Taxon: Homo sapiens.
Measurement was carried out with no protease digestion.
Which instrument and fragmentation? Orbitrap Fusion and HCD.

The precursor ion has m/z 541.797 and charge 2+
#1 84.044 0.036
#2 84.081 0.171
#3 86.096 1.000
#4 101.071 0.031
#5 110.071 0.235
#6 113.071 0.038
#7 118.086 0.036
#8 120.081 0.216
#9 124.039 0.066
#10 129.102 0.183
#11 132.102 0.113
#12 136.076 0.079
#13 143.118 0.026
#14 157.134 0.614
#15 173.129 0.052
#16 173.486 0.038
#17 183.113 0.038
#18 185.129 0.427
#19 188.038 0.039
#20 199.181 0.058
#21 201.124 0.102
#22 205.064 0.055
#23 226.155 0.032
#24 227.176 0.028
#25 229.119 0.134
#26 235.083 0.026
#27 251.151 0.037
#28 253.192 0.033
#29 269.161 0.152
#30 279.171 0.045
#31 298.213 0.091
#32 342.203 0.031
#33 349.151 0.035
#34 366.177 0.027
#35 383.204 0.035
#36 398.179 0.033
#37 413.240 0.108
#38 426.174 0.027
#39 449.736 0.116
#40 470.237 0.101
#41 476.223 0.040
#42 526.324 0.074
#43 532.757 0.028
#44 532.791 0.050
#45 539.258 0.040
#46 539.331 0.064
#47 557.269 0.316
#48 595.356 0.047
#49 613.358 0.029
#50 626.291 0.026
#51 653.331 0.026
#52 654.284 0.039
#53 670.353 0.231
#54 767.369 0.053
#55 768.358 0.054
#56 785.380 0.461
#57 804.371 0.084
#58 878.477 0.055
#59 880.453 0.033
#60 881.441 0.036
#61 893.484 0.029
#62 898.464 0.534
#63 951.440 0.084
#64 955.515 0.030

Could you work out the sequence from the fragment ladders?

With m/z 541.797 and charge 2+, the precursor has a neutral mass of 1081.579 Da.

From the C-terminus, the y series, with water plus one proton (19.018) as its origin:
y1 132.102: +113.084 = L/I
y2 269.161: +137.059 = H
y3 383.204: +114.043 = N
y4 470.237: +87.033 = S
y5 557.269: +87.032 = S
y6 670.353: +113.084 = L/I
y7 785.380: +115.027 = D
y8 898.464: +113.084 = L/I
Subtract the last y ion from the whole peptide (MH+): 184.12 = a gap (could be A + L/I, in either order)

We read the b series from the N-terminus, starting from a proton (1.007):
b2 185.129: +184.122 = a gap (could be A + L/I, in either order)
b3 298.213: +113.084 = L/I
b4 413.240: +115.027 = D
b5 526.324: +113.084 = L/I
b6 613.358: +87.034 = S

Putting the steps together: {184.122}LDLSSNHL. This is not a full sequence. L stands for leucine or isoleucine, which have the same mass.

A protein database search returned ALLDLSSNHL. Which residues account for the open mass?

The gap of 184.122 is AL, calculated 184.121.
Calculated mass 1081.577 Da; observed 1081.579 Da.

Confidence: 99%
Peak identities: 132.102 y1 | 269.161 y2 | 383.204 y3 | 470.237 y4 | 557.269 y5 | 670.353 y6 | 785.380 y7 | 898.464 y8 | 449.736 y8^2 | 185.129 b2 | 298.213 b3 | 413.240 b4 | 526.324 b5 | 613.358 b6 | 251.151 y2-18 | 366.177 y3-17 | 539.258 y5-18 | 653.331 y6-17 | 767.369 y7-18 | 768.358 y7-17 | 880.453 y8-18 | 881.441 y8-17 | 157.134 a2 | 532.791 parent-18^2 | 173.129 int. LS-28 | 183.113 int. LS-18 | 199.181 int. LL-28 | 201.124 int. LS | 227.176 int. LL | 229.119 int. LD | 342.203 int. LLD | 426.174 int. SSNH | 86.096 L/I immonium | 110.071 H immonium